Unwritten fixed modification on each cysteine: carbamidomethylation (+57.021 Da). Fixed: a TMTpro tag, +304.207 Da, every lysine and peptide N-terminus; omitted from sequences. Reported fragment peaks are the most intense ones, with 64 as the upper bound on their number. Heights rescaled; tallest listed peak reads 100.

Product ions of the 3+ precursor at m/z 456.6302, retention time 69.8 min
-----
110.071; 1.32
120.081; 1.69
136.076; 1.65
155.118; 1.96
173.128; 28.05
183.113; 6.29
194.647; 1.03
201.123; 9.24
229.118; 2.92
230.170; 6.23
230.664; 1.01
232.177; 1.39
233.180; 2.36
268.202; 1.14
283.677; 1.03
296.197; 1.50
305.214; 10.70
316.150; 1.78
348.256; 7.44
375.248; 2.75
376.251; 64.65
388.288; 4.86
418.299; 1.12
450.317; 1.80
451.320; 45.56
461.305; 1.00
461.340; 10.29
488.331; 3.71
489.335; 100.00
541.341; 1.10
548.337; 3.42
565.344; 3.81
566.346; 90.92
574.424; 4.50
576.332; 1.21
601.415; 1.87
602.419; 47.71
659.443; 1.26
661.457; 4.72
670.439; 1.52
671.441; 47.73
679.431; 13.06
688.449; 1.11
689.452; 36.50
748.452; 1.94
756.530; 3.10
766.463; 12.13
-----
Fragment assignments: 451.32 -> y1 +K; 566.35 -> y2 +D; 283.68 -> y2(2+); 679.43 -> y3 +L; 766.46 -> y4 +S; 376.25 -> b1 +A; 489.34 -> b2 +I; 602.42 -> b3 +L; 689.45 -> b4 +S; 548.34 -> y2-H2O; 748.45 -> y4-H2O; 671.44 -> b4-H2O; 348.26 -> a1; 461.34 -> a2; 574.42 -> a3; 661.46 -> a4; 173.13 -> int LS-CO; 183.11 -> int LS-H2O; 201.12 -> int LS; 229.12 -> int LD; 316.15 -> int SLD; 305.21 -> cleaved tag
Best candidate: AILSLDK 99%
Modified residues: only the fixed ones | Elemental formula: C50[13C]14H112N10[15N]4O17 | Precursor error: +0.5 ppm | Backbone bonds with an ion: 6 of 6 | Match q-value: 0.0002 | Protein match: Solute carrier family 23 member 2 (Slc23a2, Q9WTW8) | Position in protein: 177-183 | Residues the ladder does not order: none

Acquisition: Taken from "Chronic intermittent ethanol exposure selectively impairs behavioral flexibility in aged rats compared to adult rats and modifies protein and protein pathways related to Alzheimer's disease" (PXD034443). The analysed material came from Rattus norvegicus. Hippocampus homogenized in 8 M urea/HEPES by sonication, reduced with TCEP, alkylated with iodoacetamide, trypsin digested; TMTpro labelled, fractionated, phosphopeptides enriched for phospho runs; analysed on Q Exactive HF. Sample conditions: material: hippocampus; time: young adult (8 weeks old at start); tmt mix: ethanol gavage and water gavage rats; fraction: 14. Protein digestion was performed with trypsin. Instrument: Q Exactive HF.